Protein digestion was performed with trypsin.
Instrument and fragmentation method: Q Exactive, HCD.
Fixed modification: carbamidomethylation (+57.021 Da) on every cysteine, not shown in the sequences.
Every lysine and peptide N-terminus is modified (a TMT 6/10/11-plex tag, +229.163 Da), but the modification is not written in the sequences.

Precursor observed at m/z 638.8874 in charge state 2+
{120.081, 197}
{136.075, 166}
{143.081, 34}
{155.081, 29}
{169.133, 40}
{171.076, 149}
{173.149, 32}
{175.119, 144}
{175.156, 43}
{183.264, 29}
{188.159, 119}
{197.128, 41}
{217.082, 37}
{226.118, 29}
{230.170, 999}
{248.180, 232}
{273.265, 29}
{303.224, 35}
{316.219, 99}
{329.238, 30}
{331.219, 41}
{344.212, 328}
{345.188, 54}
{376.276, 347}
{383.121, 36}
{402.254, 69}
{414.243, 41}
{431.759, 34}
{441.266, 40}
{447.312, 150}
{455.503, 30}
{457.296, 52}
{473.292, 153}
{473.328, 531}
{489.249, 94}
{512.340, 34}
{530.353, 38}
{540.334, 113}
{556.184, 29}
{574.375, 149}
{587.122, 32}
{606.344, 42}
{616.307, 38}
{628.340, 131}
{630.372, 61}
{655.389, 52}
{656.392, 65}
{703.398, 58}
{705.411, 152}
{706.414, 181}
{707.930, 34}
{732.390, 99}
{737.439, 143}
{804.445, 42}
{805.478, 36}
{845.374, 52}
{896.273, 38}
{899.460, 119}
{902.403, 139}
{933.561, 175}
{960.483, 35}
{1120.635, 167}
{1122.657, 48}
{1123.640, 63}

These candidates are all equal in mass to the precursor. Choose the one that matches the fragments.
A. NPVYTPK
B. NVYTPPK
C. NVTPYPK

Which one? A, NPVYTPK.

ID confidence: 99%
Peaks accounted for: 136.075 is imm Y, 230.170 is tag ion, 316.219 is a1, 344.212 is b1, 376.276 is y1, 441.266 is b2, 473.328 is y2, 512.340 is a3, 540.334 is b3, 574.375 is y3, 630.372 is prec-17(2+), 703.398 is b4, 737.439 is y4, 804.445 is b5, 933.561 is y6